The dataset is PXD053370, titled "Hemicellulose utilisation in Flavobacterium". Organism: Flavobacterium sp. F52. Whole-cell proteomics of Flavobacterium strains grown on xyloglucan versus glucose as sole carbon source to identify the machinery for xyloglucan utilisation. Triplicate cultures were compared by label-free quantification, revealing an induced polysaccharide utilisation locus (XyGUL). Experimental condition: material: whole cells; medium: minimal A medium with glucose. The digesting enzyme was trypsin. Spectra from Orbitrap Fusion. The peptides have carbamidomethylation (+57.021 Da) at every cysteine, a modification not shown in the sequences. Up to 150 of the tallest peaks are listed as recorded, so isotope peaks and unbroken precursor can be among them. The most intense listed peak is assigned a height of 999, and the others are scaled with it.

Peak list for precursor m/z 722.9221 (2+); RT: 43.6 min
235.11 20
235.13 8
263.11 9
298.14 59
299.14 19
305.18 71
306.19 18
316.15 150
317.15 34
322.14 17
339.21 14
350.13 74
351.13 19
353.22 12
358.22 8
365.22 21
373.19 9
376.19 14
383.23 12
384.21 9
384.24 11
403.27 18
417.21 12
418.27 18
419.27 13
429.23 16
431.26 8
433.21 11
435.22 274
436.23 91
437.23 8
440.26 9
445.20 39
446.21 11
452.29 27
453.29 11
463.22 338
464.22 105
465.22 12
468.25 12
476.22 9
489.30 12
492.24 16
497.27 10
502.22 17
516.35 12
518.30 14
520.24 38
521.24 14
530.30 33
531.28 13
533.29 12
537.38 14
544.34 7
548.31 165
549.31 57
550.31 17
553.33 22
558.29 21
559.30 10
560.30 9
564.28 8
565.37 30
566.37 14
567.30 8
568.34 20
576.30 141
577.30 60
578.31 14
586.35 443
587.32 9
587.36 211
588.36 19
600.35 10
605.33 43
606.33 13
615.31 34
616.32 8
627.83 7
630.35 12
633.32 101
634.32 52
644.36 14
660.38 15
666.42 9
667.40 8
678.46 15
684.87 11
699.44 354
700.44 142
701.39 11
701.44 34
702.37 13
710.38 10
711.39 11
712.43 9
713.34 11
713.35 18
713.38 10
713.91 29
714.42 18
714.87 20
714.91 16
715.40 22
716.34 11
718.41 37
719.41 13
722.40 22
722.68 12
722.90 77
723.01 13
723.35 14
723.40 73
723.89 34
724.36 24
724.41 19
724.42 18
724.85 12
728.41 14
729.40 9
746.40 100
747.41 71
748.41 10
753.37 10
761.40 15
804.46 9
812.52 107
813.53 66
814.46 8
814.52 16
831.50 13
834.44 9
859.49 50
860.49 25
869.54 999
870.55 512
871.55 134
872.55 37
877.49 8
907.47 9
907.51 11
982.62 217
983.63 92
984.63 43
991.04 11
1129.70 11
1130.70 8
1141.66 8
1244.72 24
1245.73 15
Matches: {"LSDFIGIIPAITGK": "very strong"}
Modified residues: none
Theoretical neutral mass: 1443.8337 Da
Mass error: -2.8 ppm
Bond coverage: 10 of 13
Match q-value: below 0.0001
Assigned peaks:
b3-H2O+: 298.14
b3-H2O+ M+1: 299.14
y3+: 305.18
y3+ M+1: 306.19
b3+: 316.15
b3+ M+1: 317.15
int(SDF): 350.13
int(SDF) M+1: 351.13
int(DFI): 376.19
int(PAIT): 383.23
y4+: 418.27
int(FIGI): 431.26
a4+: 435.22
a4+ M+1: 436.23
a4+ M+2: 437.23
b4-H2O+: 445.20
b4+: 463.22
b4+ M+1: 464.22
b4+ M+2: 465.22
y5+: 489.30
a5+: 548.31
a5+ M+1: 549.31
a5+ M+2: 550.31
b5-H2O+: 558.29
b5-H2O+ M+1: 559.30
y6-H2O+: 568.34
b5+: 576.30
b5+ M+1: 577.30
b5+ M+2: 578.31
y6+: 586.35
y6+ M+1: 587.36
y6+ M+2: 588.36
a6+: 605.33
a6+ M+1: 606.33
b6-H2O+: 615.31
b6-H2O+ M+1: 616.32
b6+: 633.32
b6+ M+1: 634.32
y7+: 699.44
y7+ M+1: 700.44
y7+ M+2: 701.44
precursor-H2O++: 713.91
precursor-H2O++ M+1: 714.42
precursor-H2O++ M+2: 714.91
a7+: 718.41
a7+ M+1: 719.41
b7+: 746.40
b7+ M+1: 747.41
b7+ M+2: 748.41
y8+: 812.52
y8+ M+1: 813.53
y8+ M+2: 814.52
b8+: 859.49
b8+ M+1: 860.49
y9+: 869.54
y9+ M+1: 870.55
y9+ M+2: 871.55
y9+ M+3: 872.55
y10+: 982.62
y10+ M+1: 983.63
y10+ M+2: 984.63
y11+: 1129.70
y11+ M+1: 1130.70
y12+: 1244.72
y12+ M+1: 1245.73